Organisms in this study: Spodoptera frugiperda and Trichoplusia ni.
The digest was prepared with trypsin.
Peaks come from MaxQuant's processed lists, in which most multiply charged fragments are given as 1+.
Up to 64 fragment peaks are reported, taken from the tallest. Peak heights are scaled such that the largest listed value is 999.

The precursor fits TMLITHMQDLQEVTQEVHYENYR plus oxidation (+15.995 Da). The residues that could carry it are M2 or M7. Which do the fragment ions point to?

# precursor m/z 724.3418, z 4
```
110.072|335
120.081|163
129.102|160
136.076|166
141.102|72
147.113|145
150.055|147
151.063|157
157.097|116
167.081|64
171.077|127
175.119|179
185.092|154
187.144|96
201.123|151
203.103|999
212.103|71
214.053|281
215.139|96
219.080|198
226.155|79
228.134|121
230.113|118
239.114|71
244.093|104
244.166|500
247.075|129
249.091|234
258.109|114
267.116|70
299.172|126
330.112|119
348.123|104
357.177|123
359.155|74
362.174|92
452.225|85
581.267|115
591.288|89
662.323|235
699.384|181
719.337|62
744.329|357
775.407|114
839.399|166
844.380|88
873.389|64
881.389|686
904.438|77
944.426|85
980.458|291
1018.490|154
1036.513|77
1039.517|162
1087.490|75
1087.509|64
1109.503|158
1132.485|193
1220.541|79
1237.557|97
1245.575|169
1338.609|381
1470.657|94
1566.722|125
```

Putting the modification on M2 matches b2+ at 249.091 and b3+ at 362.174; putting it on M7 does not. The modification is placed on M2, which gives TM(+15.99)LITHMQDLQEVTQEVHYENYR.

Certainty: 99%
Peak identities:
110.072: immonium H
136.076: immonium Y
175.119: y1+
185.092: b2-CH4SO+
249.091: b2+
357.177: internal QDL
359.155: internal TQE
362.174: b3+
452.225: y3+
581.267: y4+
662.323: y21++++
719.337: y11++
744.329: y5+
881.389: y6+
904.438: y14++
980.458: y7+
1087.490: b9+
1109.503: y8+
1220.541: y9-NH3+
1237.557: y9+
1338.609: y10+
1566.722: y12+